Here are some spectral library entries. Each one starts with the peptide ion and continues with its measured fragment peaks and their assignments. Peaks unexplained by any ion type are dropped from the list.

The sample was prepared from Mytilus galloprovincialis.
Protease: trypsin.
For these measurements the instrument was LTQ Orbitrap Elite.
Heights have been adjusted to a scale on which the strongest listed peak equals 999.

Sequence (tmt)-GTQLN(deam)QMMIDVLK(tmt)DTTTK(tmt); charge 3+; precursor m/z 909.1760
104.052	66	immonium M
230.170	999	cleaved tag
357.179	70	QLN(deam) internal
376.275	197	y1
388.239	211	b2
477.322	123	y2
488.303	192	a3
516.297	531	b3
578.371	103	y3
601.388	99	a4
629.379	175	b4
679.422	252	y4
744.408	768	b5
794.445	134	y5
872.459	196	b6
1003.500	166	b7
1264.778	111	y7
1362.641	296	b10
Probability correct: 99%